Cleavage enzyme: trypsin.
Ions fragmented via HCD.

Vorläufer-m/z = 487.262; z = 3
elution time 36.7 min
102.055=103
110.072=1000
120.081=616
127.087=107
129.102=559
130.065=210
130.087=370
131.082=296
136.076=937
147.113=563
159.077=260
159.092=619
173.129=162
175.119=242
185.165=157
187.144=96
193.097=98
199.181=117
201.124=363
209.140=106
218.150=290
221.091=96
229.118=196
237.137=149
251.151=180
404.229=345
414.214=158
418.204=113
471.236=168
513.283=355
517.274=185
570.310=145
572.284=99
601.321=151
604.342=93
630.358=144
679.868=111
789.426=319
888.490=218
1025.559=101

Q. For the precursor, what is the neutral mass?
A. The neutral mass is 1458.764 Da, from (m/z − 1.00728) × 3.

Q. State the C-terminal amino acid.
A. Lysine, K.

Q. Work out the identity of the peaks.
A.
- y1 +K, 147.113
- y2 +A, 218.150
- y3 +W, 404.229
- y5 +TV, 604.342
- y7 +GQ, 789.426
- y8 +V, 888.490
- y9 +H, 1025.559
- y9++, 513.283
- y12++ +GYI, 679.868
- b2 +TG, 159.077
- b5 +YIH, 572.284
- y1-H2O, 129.102
- y1-NH3, 130.087
- y2-NH3, 201.124
- a2, 131.082
- int GY-CO, 193.097
- int HV-CO, 209.140
- int GY, 221.091
- int HV, 237.137
- int IH, 251.151
- int YIH, 414.214
- int GYIH, 471.236
- imm. H, 110.072
- imm. Y, 136.076
- imm. W, 159.092

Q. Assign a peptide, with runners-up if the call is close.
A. TGYIHVGQTVWAK
Chance of being right: 0.99